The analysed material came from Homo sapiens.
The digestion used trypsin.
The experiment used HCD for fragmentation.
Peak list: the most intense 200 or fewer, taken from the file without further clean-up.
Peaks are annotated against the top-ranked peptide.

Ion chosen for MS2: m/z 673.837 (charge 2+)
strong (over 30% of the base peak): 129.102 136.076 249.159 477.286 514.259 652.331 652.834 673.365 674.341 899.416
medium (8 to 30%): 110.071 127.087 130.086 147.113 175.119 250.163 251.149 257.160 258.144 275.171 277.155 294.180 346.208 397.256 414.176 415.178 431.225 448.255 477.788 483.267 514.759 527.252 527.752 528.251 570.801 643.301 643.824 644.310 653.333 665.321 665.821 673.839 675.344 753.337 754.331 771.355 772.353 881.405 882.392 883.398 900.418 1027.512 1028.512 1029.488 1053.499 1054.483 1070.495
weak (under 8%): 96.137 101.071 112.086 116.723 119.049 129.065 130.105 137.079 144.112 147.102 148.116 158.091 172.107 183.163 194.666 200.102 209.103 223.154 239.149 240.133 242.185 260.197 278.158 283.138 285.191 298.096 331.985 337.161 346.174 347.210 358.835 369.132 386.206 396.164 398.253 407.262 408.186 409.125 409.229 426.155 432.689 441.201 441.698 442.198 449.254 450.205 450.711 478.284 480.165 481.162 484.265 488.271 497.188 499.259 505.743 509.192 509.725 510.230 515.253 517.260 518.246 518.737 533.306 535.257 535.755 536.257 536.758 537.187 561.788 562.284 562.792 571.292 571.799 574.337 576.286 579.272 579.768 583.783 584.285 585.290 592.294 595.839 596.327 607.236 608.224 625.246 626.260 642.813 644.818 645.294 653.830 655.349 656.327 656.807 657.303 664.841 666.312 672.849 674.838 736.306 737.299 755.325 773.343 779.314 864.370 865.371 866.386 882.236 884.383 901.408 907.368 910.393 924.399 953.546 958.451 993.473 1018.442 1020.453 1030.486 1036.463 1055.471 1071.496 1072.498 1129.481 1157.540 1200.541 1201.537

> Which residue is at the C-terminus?
K (lysine).

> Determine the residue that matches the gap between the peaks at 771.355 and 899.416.
The spacing comes out at 128.061. That corresponds to glutamine (Q), residue mass 128.059.

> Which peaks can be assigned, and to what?
147.113 = y1 +K | 275.171 = y2 +Q | 346.208 = y3 +A | 483.267 = y4 +H | 643.301 = y5 +C[+57.0215] | 771.355 = y6 +Q | 899.416 = y7 +Q | 1027.512 = y8 +K | 514.259 = y8++ | 570.801 = y9++ +L | 448.255 = b3 +[+43.0058]-YLK | 1072.498 = b8 | 129.102 = y1-H2O | 130.086 = y1-NH3 | 257.160 = y2-H2O | 258.144 = y2-NH3 | 754.331 = y6-NH3 | 882.392 = y7-NH3 | 441.698 = y7-NH3++ | 505.743 = y8-NH3++ | 562.284 = y9-NH3++ | 431.225 = b3-NH3 | 1054.483 = b8-H2O | 1055.471 = b8-NH3 | 665.321 = prec-NH3++ | 673.839 = prec++ | 172.107 = int(AQ-CO) | 200.102 = int(AQ) | 209.103 = int(HA) | 242.185 = int(LK) | 298.096 = int(C[+57.0215]H) | 337.161 = int(HAQ) | 369.132 = int(C[+57.0215]HA) | 426.155 = int(QC[+57.0215]H) | 101.071 = immonium Q | 110.071 = immonium H | 136.076 = immonium Y | 130.105 = y1-H2O M+1 | 137.079 = immonium Y M+1 | 148.116 = y1 M+1 | 347.210 = y3 M+1 | 442.198 = y7-NH3++ M+1 | 449.254 = b3 M+1 | 514.759 = y8++ M+1 | 644.310 = y5 M+1 | 665.821 = prec-NH3++ M+1 | 772.353 = y6 M+1 | 883.398 = y7-NH3 M+1 | 900.418 = y7 M+1 | 1028.512 = y8 M+1

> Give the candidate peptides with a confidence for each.
[+43.0058]-YLKQQC[+57.0215]HAQK [almost certain, 99%]